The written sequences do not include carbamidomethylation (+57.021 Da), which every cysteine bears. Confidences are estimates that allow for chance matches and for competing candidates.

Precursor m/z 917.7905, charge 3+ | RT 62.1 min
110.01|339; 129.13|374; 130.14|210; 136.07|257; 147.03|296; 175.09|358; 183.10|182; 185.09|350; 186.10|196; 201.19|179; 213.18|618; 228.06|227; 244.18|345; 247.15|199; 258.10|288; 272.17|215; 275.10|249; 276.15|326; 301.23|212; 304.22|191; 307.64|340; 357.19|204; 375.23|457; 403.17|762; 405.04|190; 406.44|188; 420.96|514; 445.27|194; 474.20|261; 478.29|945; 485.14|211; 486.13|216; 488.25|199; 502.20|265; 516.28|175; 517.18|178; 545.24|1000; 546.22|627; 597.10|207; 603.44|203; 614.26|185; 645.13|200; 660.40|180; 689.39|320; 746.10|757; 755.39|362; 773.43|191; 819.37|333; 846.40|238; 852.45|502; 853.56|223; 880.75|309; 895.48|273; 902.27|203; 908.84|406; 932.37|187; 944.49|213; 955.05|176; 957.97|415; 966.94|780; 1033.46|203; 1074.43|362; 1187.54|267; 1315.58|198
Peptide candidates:
  RRGEDIIDFSMGNPDGATPPHIVEK (0.99)
Modified residues: none
Matched intensity: 38%
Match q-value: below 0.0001
Order taken from the database: R1-D5, I6-G12, N13-D15, A17-T18, P19-H21
Ions assigned:
- imm(H), 110.01
- a1, 129.13
- y1, 147.03
- y2-H2O, 258.10
- y2, 276.15
- b5 2+, 307.64
- y3-H2O, 357.19
- y3, 375.23
- b7 2+ or y12 3+, 420.96
- b8 2+ or y14 3+, 478.29
- y4, 488.25
- b5, 614.26
- b18 3+, 645.13
- b12 2+, 689.39
- b21 3+, 755.39
- y7, 819.37
- b15 2+, 852.45
- b16 2+, 880.75
- b18-H2O 2+, 957.97
- b18 2+, 966.94

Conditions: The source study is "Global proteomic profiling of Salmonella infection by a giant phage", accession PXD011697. Sample origin: Salmonella phage SPN3US. Sample conditions: material: cells; medium: M9CA medium with glucose. Peptides were produced with trypsin as the protease. For these measurements the instrument was Orbitrap Fusion Lumos. Fragment tolerance: 0.5 m/z.